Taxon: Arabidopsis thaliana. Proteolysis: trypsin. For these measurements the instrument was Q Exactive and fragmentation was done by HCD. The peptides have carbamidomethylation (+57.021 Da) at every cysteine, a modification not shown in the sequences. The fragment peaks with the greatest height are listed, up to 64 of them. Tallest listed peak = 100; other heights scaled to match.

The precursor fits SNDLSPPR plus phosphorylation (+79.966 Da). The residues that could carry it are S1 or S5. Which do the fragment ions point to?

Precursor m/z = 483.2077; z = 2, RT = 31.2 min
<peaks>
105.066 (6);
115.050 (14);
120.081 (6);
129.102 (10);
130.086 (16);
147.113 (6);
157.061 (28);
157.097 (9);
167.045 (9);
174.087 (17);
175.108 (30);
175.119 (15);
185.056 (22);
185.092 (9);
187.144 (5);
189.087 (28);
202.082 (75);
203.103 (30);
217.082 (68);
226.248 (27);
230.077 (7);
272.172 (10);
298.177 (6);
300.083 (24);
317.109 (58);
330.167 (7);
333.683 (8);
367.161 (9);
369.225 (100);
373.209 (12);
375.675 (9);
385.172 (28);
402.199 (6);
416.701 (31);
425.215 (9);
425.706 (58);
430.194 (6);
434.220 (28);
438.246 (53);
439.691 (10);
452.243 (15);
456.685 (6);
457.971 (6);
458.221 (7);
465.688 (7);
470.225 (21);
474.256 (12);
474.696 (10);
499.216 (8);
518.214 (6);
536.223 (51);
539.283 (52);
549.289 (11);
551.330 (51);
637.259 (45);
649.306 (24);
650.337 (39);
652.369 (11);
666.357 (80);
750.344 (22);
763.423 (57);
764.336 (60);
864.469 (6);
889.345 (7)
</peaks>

The modified site is S5, giving SNDLS(+79.97)PPR. A fit to b2 at 202.082, b3 at 317.109 and y6 at 764.336 is obtained with S5 and not with S1.

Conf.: confident, 99%
Peak assignments: 175.119 (y1); 272.172 (y2); 369.225 (y3); 536.223 (y4); 649.306 (y5); 764.336 (y6); 439.691 (y7^2+); 202.082 (b2); 317.109 (b3); 430.194 (b4); 438.246 (y4-98); 518.214 (y4-18); 551.330 (y5-98); 666.357 (y6-98); 333.683 (y6-98^2+); 185.056 (b2-17); 300.083 (b3-17); 499.216 (b5-98); 174.087 (a2); 402.199 (a4); 434.220 (precursor-98^2+); 474.696 (precursor-17^2+); 230.077 (int(ND))